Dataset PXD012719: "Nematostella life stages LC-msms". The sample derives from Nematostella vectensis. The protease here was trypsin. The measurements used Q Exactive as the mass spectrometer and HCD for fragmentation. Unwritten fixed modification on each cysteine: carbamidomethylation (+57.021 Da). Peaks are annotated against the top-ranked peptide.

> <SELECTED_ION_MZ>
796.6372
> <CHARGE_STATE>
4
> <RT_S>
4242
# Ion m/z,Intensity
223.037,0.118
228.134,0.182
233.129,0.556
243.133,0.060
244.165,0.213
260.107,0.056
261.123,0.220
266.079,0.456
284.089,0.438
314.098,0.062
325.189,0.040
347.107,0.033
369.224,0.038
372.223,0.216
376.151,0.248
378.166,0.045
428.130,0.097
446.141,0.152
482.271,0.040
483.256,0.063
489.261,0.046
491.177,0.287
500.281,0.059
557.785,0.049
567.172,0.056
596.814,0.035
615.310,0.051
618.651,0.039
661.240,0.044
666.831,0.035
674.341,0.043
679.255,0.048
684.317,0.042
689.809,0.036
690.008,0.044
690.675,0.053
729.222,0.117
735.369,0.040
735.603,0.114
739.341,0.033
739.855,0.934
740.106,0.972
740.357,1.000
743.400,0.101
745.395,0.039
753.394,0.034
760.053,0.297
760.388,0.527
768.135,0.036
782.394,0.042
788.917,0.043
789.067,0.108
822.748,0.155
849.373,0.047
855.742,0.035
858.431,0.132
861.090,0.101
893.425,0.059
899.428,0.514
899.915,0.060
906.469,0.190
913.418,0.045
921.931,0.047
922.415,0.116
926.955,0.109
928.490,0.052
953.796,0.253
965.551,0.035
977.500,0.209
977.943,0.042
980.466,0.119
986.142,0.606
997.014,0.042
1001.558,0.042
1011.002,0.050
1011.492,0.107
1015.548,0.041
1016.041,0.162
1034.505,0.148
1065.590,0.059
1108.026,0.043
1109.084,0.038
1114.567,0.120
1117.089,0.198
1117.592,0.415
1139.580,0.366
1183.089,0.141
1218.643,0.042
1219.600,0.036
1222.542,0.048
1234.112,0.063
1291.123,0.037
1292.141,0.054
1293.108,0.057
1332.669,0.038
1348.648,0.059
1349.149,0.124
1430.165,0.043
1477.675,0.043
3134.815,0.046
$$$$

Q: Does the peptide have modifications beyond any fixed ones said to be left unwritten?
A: No reportable modification.

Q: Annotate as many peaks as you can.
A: [(372.223, "y4"), (500.281, "y5"), (615.310, "y6"), (743.400, "y7"), (906.469, "y8"), (977.500, "y9"), (489.261, "y9^2"), (1114.567, "y10"), (557.785, "y10^2"), (1332.669, "y12"), (666.831, "y12^2"), (858.431, "y15^2"), (926.955, "y16^2"), (1034.505, "y18^2"), (690.008, "y18^3"), (1139.580, "y20^2"), (760.053, "y20^3"), (1183.089, "y21^2"), (789.067, "y21^3"), (822.748, "y22^3"), (1291.123, "y23^2"), (861.090, "y23^3"), (1348.648, "y24^2"), (899.428, "y24^3"), (1430.165, "y25^2"), (953.796, "y25^3"), (986.142, "y26^3"), (739.855, "y26^4"), (228.134, "b2"), (325.189, "b3"), (690.675, "b18^3"), (483.256, "y5-17"), (376.151, "int. PYD"), (491.177, "int. PYDD"), (679.255, "int. PYDDTS"), (740.106, "y26^4 iso1"), (740.357, "y26^4 iso2"), (760.388, "y20^3 iso1"), (1349.149, "y24^2 iso1")]

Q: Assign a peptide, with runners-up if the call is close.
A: NLPYDDTSPISQHHVFFAHAYKDQPGAK, 99%